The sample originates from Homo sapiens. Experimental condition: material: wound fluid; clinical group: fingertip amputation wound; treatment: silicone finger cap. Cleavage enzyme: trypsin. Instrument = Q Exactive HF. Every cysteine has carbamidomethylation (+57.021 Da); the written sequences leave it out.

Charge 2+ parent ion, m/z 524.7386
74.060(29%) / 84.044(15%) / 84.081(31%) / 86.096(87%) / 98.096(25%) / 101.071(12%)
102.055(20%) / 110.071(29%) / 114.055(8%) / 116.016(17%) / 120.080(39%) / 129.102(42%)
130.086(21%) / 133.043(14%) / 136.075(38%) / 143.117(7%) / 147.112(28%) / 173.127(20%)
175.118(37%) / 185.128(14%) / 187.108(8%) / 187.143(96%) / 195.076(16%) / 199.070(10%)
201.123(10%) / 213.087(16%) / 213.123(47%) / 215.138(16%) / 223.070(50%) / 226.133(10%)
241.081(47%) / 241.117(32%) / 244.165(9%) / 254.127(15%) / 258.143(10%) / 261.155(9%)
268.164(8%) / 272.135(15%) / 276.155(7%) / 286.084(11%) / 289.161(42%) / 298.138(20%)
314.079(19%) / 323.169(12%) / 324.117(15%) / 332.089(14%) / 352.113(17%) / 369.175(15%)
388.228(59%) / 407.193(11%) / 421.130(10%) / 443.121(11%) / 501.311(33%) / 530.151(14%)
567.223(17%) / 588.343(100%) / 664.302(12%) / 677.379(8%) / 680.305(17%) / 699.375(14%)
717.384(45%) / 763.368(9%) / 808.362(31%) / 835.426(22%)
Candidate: (+26)-VDGALCMEK
Conf.: good
Competing matches: nothing close
Calculated monoisotopic mass: 1047.4729 Da
Intensity explained: 32%
Cleavages seen: 7 of 8
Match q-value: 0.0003
Source protein: Hemopexin (HPX, P02790)
Species: Homo sapiens
Neutral mass: 1047.463 Da
Marked peaks: 84.044 [imm. E-H2O] | 84.081 [imm. K-NH3] | 86.096 [imm. L/I] | 98.096 [a1] | 102.055 [imm. E] | 129.102 [y1-H2O] | 130.086 [y1-NH3] | 133.043 [imm. C(cam)] | 147.112 [y1] | 213.123 [a2] | 241.117 [b2] | 258.143 [y2-H2O] | 276.155 [y2] | 298.138 [b3] | 369.175 [b4] | 407.193 [y3] | 567.223 [y4] | 680.305 [y5] | 808.362 [y7]